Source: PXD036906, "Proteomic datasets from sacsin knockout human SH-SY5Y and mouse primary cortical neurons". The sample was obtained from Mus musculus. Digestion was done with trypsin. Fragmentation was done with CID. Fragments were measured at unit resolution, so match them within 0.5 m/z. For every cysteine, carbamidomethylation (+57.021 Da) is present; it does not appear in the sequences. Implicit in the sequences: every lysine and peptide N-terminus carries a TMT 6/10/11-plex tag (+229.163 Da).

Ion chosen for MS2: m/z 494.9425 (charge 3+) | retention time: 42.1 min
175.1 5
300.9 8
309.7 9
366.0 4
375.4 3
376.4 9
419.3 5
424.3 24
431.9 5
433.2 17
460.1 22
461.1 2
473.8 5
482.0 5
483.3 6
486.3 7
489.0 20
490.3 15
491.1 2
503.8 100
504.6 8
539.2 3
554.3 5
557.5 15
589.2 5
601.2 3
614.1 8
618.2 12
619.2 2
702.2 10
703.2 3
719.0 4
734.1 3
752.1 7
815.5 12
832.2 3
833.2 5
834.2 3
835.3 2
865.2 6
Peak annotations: y2 at 490.3, y3 at 618.2, y3 2+ at 309.7, b4 at 752.1, b5 at 865.2, b5 2+ at 433.2, y3-NH3 at 601.2, b5-H2O 2+ at 424.3, y1 or b4 2+ at 376.4, precursor-H2O 3+ at 489.0, y2 isotope at 491.1, y3 isotope at 619.2
Call: FQCSLQNK (confidence 0.98)
Monoisotopic mass: 1481.8066 Da | Explained intensity: 32% | Backbone bonds with an ion: 3 of 7 | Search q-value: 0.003 | From protein: Metabotropic glutamate receptor 3 (Grm3, Q9QYS2) | Position in protein: 359-366 | Observed mass: 1481.806 Da